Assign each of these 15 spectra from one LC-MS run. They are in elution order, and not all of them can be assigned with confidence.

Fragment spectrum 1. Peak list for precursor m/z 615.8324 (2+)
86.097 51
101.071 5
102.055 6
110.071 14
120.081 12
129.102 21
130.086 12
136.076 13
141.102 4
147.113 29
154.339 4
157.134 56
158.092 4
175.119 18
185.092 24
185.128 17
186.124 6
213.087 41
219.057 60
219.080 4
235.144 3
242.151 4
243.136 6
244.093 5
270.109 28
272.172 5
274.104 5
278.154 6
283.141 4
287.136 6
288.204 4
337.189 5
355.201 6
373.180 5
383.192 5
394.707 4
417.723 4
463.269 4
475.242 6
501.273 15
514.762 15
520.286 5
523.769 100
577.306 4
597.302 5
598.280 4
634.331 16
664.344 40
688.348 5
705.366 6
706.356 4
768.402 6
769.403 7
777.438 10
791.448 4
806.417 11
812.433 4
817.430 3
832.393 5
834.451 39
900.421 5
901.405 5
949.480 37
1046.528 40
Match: ALPDGLSNK[+57.0215]MK
Est. probability: 75%
Peak labels: 86.097 immonium L/I, 129.102 y1-H2O, 130.086 y1-NH3, 147.113 y1, 157.134 a2, 185.092 internal PD-CO, 185.128 b2, 213.087 internal PD, 270.109 internal PDG, 278.154 y2, 383.192 internal LPDG, 417.723 y7(2+), 463.269 y3, 475.242 y8(2+), 514.762 y9-H2O(2+), 523.769 y9(2+), 577.306 y4, 664.344 y5, 777.438 y6, 817.430 y7-NH3, 834.451 y7, 949.480 y8, 1046.528 y9

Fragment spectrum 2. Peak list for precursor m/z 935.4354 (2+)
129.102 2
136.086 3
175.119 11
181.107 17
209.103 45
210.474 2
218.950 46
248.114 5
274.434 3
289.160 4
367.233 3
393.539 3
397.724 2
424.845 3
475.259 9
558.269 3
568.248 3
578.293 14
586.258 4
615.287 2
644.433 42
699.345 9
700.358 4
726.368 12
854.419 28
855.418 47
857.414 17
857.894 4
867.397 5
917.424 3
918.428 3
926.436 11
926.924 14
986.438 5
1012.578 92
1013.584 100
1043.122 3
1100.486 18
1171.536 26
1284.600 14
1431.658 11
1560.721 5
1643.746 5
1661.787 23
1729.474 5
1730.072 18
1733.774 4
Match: HATEFLANEMGH[+57.0215]SVNR
Est. probability: 75%
Peak labels: 175.119 y1, 181.107 a2, 209.103 b2, 289.160 y2, 475.259 y4, 558.269 a5, 568.248 b5-H2O, 586.258 b5, 699.345 b6, 726.368 y6, 857.414 y7, 857.894 y15-H2O(2+), 867.397 b8-NH3, 926.436 p-H2O(2+), 926.924 p-NH3(2+), 986.438 y8, 1100.486 y9, 1171.536 y10, 1284.600 y11, 1431.658 y12, 1560.721 y13, 1643.746 y14-H2O, 1661.787 y14

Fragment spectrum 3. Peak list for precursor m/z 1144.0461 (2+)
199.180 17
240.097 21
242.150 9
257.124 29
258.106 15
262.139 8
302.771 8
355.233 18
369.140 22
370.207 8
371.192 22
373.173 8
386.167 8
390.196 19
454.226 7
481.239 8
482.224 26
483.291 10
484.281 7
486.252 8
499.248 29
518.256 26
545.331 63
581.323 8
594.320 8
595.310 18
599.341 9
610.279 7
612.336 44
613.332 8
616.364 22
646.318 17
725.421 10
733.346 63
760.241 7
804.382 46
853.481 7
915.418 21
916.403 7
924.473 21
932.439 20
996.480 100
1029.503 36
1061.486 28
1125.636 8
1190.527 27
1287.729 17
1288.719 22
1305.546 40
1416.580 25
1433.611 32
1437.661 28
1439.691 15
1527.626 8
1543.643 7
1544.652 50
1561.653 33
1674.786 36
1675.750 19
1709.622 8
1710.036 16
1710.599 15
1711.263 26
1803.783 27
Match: ILQQEIQQDEEQASQQQDK via the M+1 peak
Est. probability: 99%
Mods: none; Bonds covered: 15 of 18
Peak labels: 199.180 a2, 240.097 internal QE-H2O, 242.150 internal LQ, 257.124 internal QQ, 258.106 internal QE, 262.139 y2, 355.233 b3, 370.207 internal LQQ, 371.192 internal QEI, 373.173 y3-NH3, 386.167 internal QQE, 390.196 y3, 483.291 b4, 499.248 internal LQQE, 518.256 y4, 594.320 b5-H2O, 595.310 b5-NH3, 612.336 b5, 646.318 y5, 725.421 b6, 733.346 y6, 804.382 y7, 853.481 b7, 915.418 y8-NH3, 932.439 y8, 1061.486 y9, 1190.527 y10, 1305.546 y11, 1416.580 y12-NH3, 1433.611 y12, 1543.643 y13-H2O, 1544.652 y13-NH3, 1561.653 y13, 1803.783 y15

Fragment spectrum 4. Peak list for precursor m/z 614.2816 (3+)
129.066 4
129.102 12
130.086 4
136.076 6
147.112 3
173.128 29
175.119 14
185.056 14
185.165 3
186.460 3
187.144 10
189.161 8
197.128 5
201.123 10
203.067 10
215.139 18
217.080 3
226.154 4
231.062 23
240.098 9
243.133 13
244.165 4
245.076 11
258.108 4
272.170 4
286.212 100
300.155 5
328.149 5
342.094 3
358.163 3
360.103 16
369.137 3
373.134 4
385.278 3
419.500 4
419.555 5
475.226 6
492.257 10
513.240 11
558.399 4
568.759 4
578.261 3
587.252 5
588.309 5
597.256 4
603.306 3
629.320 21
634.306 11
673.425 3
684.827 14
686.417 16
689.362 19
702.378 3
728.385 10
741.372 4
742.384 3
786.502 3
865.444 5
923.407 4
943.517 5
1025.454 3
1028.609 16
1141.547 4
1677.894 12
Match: DDELTIEC[+57.0215]HVHGYPR
Est. probability: 99%
Mods: carbamidomethylation on C8; Precursor error: +1.1 ppm; Bonds covered: 11 of 14
Peak labels: 136.076 immonium Y, 175.119 y1, 203.067 a2, 231.062 b2, 272.170 y2, 342.094 b3-H2O, 358.163 internal DEL, 360.103 b3, 475.226 y4-NH3, 492.257 y4, 513.240 y8(2+), 568.759 y9-H2O(2+), 629.320 y5, 634.306 y10(2+), 684.827 y11(2+), 728.385 y6, 741.372 y12(2+), 865.444 y7

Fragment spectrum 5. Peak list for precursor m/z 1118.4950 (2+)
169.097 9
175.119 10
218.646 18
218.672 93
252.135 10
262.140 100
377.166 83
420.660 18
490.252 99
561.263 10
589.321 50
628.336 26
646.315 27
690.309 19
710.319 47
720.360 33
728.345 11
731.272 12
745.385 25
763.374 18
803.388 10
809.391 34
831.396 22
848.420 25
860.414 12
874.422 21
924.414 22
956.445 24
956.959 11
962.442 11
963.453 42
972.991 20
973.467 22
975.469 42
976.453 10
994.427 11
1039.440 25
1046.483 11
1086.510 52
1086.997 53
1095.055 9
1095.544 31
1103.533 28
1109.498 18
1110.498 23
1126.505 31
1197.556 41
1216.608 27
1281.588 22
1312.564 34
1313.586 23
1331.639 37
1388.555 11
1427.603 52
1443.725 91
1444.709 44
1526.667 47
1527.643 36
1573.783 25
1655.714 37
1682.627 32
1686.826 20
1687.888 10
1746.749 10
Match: FTM[+15.9949]K[+57.0215]EVDDAYDQMVIDDK
Est. probability: 70%
Peak labels: 262.140 y2, 377.166 y3, 490.252 y4, 589.321 y5, 710.319 b5, 720.360 y6, 745.385 b6-CH4SO, 809.391 b6, 831.396 y7-NH3, 848.420 y7, 860.414 b7-CH4SO, 924.414 b7, 962.442 y16-CH4SO(2+), 963.453 y8, 994.427 y16(2+), 1039.440 b8, 1046.483 b9-CH4SO, 1109.498 p-H2O(2+), 1126.505 y9, 1197.556 y10, 1312.564 y11, 1388.555 b11, 1427.603 y12, 1526.667 y13, 1655.714 y14, 1746.749 b14

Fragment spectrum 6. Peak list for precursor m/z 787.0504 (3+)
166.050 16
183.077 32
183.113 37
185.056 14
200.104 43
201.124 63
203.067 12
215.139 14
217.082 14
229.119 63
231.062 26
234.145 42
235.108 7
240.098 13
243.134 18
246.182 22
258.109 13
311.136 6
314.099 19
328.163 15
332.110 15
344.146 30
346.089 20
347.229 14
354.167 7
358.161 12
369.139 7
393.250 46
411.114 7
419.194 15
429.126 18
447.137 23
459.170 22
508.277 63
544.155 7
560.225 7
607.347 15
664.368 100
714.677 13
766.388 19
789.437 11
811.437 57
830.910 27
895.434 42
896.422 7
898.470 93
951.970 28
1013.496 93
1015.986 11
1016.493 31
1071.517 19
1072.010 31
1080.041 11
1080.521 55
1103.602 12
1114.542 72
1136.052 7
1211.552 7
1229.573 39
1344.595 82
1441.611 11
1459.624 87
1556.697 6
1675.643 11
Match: AQQELEEAEERADLAEQ[+0.9840]AISK
Est. probability: 75%
Peak labels: 183.077 b2-NH3, 200.104 b2, 201.124 y4-NH3(2+), 234.145 y2, 311.136 b3-NH3, 328.163 b3, 347.229 y3, 459.170 internal EEAE, 766.388 y14(2+), 830.910 y15(2+), 895.434 y16(2+), 951.970 y17(2+), 1016.493 y18(2+), 1071.517 y19-H2O(2+), 1072.010 y19-NH3(2+), 1080.521 y19(2+)

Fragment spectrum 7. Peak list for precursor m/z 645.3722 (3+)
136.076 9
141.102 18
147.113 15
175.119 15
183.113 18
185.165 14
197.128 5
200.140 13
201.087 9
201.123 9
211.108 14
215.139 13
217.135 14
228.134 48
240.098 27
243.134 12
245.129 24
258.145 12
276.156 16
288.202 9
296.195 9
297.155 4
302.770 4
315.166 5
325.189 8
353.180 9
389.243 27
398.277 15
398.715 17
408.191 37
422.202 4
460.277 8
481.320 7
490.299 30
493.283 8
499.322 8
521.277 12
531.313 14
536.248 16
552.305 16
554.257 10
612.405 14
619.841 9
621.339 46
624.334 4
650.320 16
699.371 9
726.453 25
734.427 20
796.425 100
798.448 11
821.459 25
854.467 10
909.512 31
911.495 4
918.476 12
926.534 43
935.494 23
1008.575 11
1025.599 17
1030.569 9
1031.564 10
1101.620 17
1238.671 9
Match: K[+57.0215]LVTLNAEVIPFYLEK
Est. probability: 60%
Close rivals: [+57.0215]-KLVTLNAEVIPFYLEK - 15%
Positional isomers that this scan does not fully resolve.
Peak labels for the first candidate: 136.076 immonium Y, 141.102 b2-H2O(2+), 147.113 y1, 183.113 internal VT-H2O, 197.128 internal TL-H2O, 200.140 internal LN-CO, 201.087 internal AE, 201.123 internal VT, 215.139 internal TL, 217.135 internal PF-CO, 228.134 internal LN, 243.134 internal LE, 245.129 internal PF, 258.145 y2-H2O, 276.156 y2, 389.243 y3, 398.277 b3, 398.715 y6(2+), 408.191 internal PFY, 481.320 b4-H2O, 499.322 b4, 521.277 internal IPFY, 552.305 y4, 612.405 b5, 650.320 internal PFYLE, 699.371 y5, 726.453 b6, 796.425 y6, 821.459 b14-NH3(2+), 909.512 y7, 926.534 b8, 1008.575 y8, 1025.599 b9

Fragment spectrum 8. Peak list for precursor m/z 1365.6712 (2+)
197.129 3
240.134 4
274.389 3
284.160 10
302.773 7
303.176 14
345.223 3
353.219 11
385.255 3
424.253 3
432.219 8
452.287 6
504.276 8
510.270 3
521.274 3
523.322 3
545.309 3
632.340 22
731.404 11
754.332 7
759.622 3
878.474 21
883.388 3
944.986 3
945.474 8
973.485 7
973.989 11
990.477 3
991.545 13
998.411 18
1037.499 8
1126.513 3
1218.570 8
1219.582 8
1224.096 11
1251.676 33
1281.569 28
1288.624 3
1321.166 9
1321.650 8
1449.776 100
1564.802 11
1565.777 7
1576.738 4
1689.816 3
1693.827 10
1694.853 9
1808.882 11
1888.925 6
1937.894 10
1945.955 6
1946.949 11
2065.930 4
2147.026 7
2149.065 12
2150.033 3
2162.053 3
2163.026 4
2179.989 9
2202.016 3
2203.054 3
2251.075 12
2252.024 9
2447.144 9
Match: PK[+58.0055]PVANQEDEDPTPYLFVSLEQR
Est. probability: 75%
Peak labels: 197.129 internal PV, 284.160 b2, 303.176 y2, 353.219 a3, 432.219 y3, 510.270 internal PVANQ, 521.274 internal PYLF, 545.309 y4, 632.340 y5, 731.404 y6, 878.474 y7, 991.545 y8, 1037.499 b9, 1224.096 y21(2+), 1251.676 y10, 1281.569 b11, 1449.776 y12, 1564.802 y13, 1576.738 b14, 1693.827 y14, 1808.882 y15, 1937.894 y16, 2163.026 y18-NH3, 2179.989 y18, 2251.075 y19, 2447.144 y21

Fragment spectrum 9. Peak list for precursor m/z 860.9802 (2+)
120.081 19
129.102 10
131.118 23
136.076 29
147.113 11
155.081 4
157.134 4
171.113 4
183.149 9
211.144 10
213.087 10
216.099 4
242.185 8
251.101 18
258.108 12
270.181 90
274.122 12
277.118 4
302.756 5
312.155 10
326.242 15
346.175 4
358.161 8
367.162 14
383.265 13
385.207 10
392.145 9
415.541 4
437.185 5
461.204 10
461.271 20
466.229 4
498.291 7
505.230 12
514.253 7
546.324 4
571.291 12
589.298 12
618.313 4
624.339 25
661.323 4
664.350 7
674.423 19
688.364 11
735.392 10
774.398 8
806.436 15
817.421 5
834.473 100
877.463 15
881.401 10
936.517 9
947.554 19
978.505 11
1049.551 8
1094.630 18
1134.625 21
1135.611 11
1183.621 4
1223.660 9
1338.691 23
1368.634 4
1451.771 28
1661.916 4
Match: IK[+27.9949]LDEFLPIYSQVK
Est. probability: 85%
Mods: formylation on K2; Precursor error: +0.7 ppm; Bonds covered: 9 of 13
Peak labels: 120.081 immonium F, 129.102 y1-H2O, 136.076 immonium Y, 147.113 y1, 183.149 internal LP-CO, 211.144 internal LP, 216.099 internal SQ, 242.185 a2, 251.101 internal YS, 270.181 b2, 277.118 internal EF, 358.161 internal LDE, 383.265 b3, 385.207 internal K[+27.9949]LD, 392.145 internal DEF, 461.271 y4, 498.291 b4, 505.230 internal LDEF, 514.253 internal K[+27.9949]LDE, 589.298 internal PIYSQ, 624.339 y5, 688.364 internal PIYSQV, 774.398 b6, 834.473 y7, 947.554 y8, 1094.630 y9, 1223.660 y10, 1338.691 y11, 1451.771 y12

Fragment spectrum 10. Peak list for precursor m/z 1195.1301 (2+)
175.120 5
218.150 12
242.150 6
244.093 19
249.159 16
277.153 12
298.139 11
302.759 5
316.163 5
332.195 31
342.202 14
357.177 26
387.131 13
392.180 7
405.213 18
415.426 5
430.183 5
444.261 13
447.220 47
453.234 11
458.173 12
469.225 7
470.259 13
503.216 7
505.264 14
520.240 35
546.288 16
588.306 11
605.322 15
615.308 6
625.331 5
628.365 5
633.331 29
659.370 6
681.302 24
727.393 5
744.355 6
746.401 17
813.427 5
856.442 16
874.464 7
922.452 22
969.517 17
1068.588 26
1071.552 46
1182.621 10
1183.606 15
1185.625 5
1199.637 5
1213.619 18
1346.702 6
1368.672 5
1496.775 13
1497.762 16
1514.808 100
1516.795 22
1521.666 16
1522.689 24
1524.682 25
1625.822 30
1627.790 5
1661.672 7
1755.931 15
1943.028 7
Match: YLQDLLQPAFKPWELVDNAK via the M+1 peak
Est. probability: 90%
Mods: none; Bonds covered: 14 of 19
Peak labels: 218.150 y2, 242.150 internal LQ, 244.093 internal QD, 249.159 a2, 277.153 b2, 316.163 internal PAF, 332.195 y3, 342.202 internal DLL, 357.177 internal LQD, 405.213 b3, 444.261 internal PAFK, 447.220 y4, 470.259 internal LQDL, 503.216 b4-NH3, 520.240 b4, 546.288 y5, 615.308 b5-H2O, 625.331 internal PWELV, 633.331 b5, 659.370 y6, 727.393 internal PAFKPW, 746.401 b6, 813.427 y14-NH3(2+), 856.442 b7-H2O, 874.464 b7, 1071.552 y9, 1182.621 y10-NH3, 1185.625 p-H2O(2+), 1199.637 y10, 1346.702 y11, 1496.775 y13-H2O, 1497.762 y13-NH3, 1514.808 y13, 1625.822 y14-NH3, 1755.931 y15

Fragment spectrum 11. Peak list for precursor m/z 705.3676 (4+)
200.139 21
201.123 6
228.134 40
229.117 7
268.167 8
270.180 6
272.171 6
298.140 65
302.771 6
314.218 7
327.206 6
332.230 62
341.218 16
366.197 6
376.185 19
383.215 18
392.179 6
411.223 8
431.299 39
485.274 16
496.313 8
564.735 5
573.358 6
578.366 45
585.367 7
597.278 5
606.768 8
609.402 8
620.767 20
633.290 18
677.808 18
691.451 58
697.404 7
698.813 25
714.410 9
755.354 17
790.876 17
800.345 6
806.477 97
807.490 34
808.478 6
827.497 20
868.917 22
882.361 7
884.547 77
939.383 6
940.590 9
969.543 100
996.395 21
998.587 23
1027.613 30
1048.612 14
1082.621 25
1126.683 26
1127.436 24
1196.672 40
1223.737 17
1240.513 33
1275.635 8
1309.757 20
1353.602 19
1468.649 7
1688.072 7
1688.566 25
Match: VGLGGDGEDTHVQMLLNLYDLFVK[+57.0215]K
Est. probability: 70%
Close rivals: VGLGGDGEDTHVQMLLNLYDLFVKK[+57.0215] - 5%
Positional isomers that this scan does not fully resolve.
Peak labels for the first candidate: 200.139 internal VQ-CO, 201.123 internal DL-CO, 228.134 internal VQ, 229.117 internal DL, 270.180 b3, 314.218 y2-H2O, 327.206 b4, 332.230 y2, 341.218 internal LLN, 376.185 internal DLF, 392.179 internal LYD, 431.299 y3, 485.274 y7(2+), 578.366 y4, 633.290 b13(2+), 691.451 y5, 698.813 b14(2+), 755.354 b15(2+), 800.345 b9, 806.477 y6, 868.917 b17(2+), 969.543 y7, 1082.621 y8, 1196.672 y9, 1309.757 y10

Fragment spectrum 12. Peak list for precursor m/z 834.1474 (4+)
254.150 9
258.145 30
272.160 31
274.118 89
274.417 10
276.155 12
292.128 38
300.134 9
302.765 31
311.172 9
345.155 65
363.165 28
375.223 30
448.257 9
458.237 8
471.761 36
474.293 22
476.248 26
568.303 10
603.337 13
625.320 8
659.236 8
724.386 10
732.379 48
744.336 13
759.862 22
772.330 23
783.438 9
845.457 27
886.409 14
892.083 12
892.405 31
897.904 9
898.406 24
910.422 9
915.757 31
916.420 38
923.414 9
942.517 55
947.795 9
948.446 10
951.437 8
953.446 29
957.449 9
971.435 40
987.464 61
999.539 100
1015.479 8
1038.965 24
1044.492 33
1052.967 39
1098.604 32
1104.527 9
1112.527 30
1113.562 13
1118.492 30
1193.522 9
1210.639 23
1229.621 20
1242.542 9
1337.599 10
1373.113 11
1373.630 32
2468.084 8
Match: GFSAILAGDYDHLPEVAFYMVGPIEEVVEK and a calcium ion in place of two protons (+37.947 Da), position not fixed by the fragments
Est. probability: 90%
Peak labels: 254.150 internal VGP, 258.145 y2-H2O, 272.160 internal SAI, 274.118 b3-H2O, 276.155 y2, 292.128 b3, 345.155 b4-H2O, 363.165 b4, 375.223 y3, 448.257 a5, 458.237 b5-H2O, 471.761 y8(2+), 474.293 y4, 476.248 b5, 603.337 y5, 732.379 y6, 845.457 y7, 892.083 y23(3+), 897.904 b17(2+), 915.757 y24(3+), 942.517 y8, 953.446 y25(3+), 971.435 b18(2+), 987.464 y17(2+), 999.539 y9, 1052.967 b19(2+), 1098.604 y10, 1112.527 y19(2+), 1118.492 b20(2+), 1229.621 y11, 1337.599 y23(2+), 1373.113 y24(2+)

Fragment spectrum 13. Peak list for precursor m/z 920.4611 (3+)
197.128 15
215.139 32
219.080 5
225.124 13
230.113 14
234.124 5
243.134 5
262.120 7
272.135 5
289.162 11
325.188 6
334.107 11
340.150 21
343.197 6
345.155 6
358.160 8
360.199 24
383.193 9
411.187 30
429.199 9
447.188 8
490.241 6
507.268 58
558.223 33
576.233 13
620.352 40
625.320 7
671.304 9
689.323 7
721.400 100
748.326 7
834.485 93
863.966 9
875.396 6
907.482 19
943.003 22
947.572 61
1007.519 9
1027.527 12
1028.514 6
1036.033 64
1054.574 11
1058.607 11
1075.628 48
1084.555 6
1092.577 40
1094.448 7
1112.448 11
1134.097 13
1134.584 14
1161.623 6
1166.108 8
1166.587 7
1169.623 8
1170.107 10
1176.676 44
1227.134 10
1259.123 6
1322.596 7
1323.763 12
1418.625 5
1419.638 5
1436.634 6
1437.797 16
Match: no peptide assigned

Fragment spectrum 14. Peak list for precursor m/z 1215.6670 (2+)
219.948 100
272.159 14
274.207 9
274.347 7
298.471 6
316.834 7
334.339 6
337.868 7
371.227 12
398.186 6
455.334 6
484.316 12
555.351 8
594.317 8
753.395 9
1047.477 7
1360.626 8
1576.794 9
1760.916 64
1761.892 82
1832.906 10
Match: SALVILAPGAEEMEFIIAADVLR via the M+2 peak
Est. probability: 60%
Peak labels: 272.159 b3, 371.227 b4, 484.316 b5, 1760.916 y16

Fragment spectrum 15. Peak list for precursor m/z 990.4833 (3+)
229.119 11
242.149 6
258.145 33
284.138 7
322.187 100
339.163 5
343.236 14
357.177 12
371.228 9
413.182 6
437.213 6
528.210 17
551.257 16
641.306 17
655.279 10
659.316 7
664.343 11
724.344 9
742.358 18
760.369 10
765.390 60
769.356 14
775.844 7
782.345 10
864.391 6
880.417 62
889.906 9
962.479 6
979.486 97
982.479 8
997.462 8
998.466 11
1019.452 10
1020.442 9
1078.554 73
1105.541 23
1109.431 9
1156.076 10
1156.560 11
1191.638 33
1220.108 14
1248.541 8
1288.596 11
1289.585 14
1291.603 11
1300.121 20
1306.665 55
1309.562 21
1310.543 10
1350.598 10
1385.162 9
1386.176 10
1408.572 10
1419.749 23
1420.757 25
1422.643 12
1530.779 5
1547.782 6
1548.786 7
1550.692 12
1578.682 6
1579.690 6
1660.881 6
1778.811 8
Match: TVGLC[+57.0215]GATPWEDLQIDIVVDTINDFR with a sodium ion in place of a proton (+21.982 Da); the site is not settled
Est. probability: 90%
Peak labels: 229.119 internal DL, 242.149 internal LQ, 258.145 b3, 284.138 internal PW, 322.187 y2, 343.236 a4, 357.177 internal DLQ, 371.228 b4, 437.213 y3, 551.257 y4, 641.306 b7-H2O, 659.316 b7, 664.343 y5, 742.358 b8-H2O, 760.369 b8, 765.390 y6, 880.417 y7, 979.486 y8, 1078.554 y9, 1105.541 y18(2+), 1156.076 y19(2+), 1191.638 y10, 1220.108 y21(2+), 1291.603 y22-NH3(2+), 1300.121 y22(2+), 1306.665 y11, 1309.562 b12, 1385.162 y24(2+), 1419.749 y12, 1420.757 y12+i, 1422.643 b13, 1530.779 y13-NH3, 1550.692 b14, 1660.881 y14, 1778.811 b16

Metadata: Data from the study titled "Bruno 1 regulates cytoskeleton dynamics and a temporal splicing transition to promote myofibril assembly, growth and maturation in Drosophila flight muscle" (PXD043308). organism=Drosophila melanogaster. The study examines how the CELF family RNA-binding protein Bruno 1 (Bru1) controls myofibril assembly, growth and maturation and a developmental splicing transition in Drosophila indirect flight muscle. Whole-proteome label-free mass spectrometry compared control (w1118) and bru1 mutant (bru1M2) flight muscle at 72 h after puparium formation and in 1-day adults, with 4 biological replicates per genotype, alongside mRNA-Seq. Proteolysis was carried out with trypsin. The spectra come from Q Exactive HF, and fragmentation was by HCD.